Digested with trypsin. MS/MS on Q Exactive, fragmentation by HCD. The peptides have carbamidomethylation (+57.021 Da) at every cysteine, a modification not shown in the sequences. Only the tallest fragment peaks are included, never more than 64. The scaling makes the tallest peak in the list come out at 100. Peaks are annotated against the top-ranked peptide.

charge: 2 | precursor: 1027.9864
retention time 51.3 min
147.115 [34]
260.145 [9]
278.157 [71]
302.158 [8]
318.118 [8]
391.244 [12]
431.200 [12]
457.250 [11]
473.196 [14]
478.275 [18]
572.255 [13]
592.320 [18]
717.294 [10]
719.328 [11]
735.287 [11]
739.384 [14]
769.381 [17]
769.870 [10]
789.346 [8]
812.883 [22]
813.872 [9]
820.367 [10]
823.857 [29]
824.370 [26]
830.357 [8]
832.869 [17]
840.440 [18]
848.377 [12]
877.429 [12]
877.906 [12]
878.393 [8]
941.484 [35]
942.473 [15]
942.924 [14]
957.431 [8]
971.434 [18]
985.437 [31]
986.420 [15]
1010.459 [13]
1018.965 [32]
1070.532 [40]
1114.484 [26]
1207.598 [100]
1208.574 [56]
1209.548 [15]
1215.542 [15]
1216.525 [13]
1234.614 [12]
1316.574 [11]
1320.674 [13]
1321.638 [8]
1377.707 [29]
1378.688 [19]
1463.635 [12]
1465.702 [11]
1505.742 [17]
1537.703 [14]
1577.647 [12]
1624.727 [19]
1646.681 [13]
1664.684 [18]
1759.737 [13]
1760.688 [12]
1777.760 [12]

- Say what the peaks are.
  147.115: y1; 278.157: y2; 391.244: y3; 478.275: y4; 592.320: y5; 739.384: y6; 840.440: y7; 941.484: y8; 1070.532: y9; 1207.598: y10; 1320.674: y11; 1377.707: y12; 1537.703: y13; 769.381: y13 2+; 1624.727: y14; 812.883: y14 2+; 942.924: y16 2+; 971.434: y17 2+; 302.158: b3; 431.200: b4; 735.287: b7; 848.377: b8; 985.437: b9; 1114.484: b10; 1215.542: b11; 1316.574: b12; 1463.635: b13; 789.346: b14 2+; 1664.684: b15; 832.869: b15 2+; 260.145: y2-H2O; 830.357: b8-H2O; 1646.681: b15-H2O; 823.857: b15-H2O 2+; 957.431: a9; 1018.965: parent-H2O 2+; 318.118: int(GME)

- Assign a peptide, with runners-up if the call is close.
  LGMESCGIHETTFNSIMK [0.99]

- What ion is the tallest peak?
  m/z 1207.598 corresponds to y10, i.e. the last 10 residues (HETTFNSIMK), charge 1+.

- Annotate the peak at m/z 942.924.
  The ion y16 2+ gives the peak at m/z 942.924; it corresponds to the last 16 residues (MESCGIHETTFNSIMK), charge 2+.